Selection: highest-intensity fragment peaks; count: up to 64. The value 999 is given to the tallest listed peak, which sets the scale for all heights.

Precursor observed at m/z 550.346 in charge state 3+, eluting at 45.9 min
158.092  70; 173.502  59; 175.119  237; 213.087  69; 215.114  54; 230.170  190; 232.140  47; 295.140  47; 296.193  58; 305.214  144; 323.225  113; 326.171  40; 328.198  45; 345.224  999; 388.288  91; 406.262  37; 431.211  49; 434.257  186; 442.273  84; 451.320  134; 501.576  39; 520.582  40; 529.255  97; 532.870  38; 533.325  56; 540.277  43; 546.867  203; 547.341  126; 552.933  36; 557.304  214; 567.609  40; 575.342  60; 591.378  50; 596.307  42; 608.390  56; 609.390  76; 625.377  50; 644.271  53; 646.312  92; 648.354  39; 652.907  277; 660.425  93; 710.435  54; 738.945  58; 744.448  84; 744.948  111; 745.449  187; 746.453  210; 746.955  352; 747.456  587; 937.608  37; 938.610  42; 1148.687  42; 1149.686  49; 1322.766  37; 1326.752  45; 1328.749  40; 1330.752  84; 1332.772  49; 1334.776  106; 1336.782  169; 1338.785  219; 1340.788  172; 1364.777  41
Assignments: y1-NH3 = 158.092, y1 = 175.119, y2-NH3 = 215.114, y2 = 232.140, intact tag = 305.214, PDL internal = 326.171, y3-NH3 = 328.198, y3 = 345.224, a1 = 406.262, b1 = 434.257, y5-NH3 = 540.277, b4 2+ = 546.867, b2 = 547.341, y5 = 557.304, y8 2+ = 608.390, b6 2+ = 652.907, b3 = 660.425
Proposed peptide: (+304.21)-ELLK(+304.21)PDLGR
Reliability: very high, 99%
Calculated monoisotopic mass: 1648.0169 Da
Explained intensity: 39%
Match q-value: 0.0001
Observed mass: 1648.016 Da

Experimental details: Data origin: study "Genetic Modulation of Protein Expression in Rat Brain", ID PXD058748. Origin (species): Rattus norvegicus. Recorded for this sample: material: whole brain. Proteins were proteolysed with trypsin. Instrument: Orbitrap Fusion, HCD.